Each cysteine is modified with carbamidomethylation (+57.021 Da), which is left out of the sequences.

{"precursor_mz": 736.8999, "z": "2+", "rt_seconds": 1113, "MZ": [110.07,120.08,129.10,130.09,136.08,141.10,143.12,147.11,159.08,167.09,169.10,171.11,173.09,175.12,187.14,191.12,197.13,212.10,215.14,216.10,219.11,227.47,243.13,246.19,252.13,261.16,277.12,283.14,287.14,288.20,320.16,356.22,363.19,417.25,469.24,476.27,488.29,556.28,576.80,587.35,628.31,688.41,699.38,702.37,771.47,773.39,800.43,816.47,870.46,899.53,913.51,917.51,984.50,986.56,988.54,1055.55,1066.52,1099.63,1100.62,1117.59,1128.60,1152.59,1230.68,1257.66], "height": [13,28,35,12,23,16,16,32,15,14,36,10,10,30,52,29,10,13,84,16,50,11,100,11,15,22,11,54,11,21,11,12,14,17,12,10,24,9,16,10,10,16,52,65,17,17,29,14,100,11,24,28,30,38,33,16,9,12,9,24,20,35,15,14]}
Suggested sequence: IELEATQTVAGVNK
Confidence: secure
Not ruled out: none
PTMs: none
Chemical formula: C63H109N17O23
Mass error: -2.0 ppm
Explained intensity: 30%
Backbone bonds with an ion: 11 of 13
Observed mass: 1471.785 Da
Order not fixed by the main ion series: I1-E2, G11-V12
Matched peaks:
- y1-H2O, 129.10
- y1-NH3, 130.09
- y1, 147.11
- a2, 215.14
- b2, 243.13
- y2, 261.16
- b3, 356.22
- y4, 417.25
- y5, 488.29
- y6, 587.35
- y7, 688.41
- y8, 816.47
- y9, 917.51
- y10, 988.54
- y11, 1117.59
- y12, 1230.68

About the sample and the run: Digestion protease: trypsin. The mass spectrometer used was Q Exactive HF, with HCD as the fragmentation method.